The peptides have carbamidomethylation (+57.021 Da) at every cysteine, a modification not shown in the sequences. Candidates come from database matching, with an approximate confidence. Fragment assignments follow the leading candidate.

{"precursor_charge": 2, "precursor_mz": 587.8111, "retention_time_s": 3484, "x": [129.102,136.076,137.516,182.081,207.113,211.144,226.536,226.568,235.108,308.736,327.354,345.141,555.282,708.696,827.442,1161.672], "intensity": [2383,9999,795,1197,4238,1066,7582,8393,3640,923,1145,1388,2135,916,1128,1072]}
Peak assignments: 136.08 Y immonium, 182.08 y1, 207.11 a2, 211.14 int(PL), 235.11 b2, 345.14 y2, 555.28 y4, 827.44 y7
What it could be: {"YALSGKPLYY": "99%"}
Mods: none
Formula: C58H83N11O15
Monoisotopic mass: 1173.6070 Da
Mass error: +0.5 ppm
Intensity explained: 52%
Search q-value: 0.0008
Peptide ends: one end was not made by the enzyme
Order not shown by the fragments: Y1-A2, S4-K6, P7-L8

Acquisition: Sample conditions: organism: Fervidobacterium sp; strain: DSM 21710; genome: CP126500. Protein cleavage by trypsin. Which instrument? Orbitrap Exploris 480.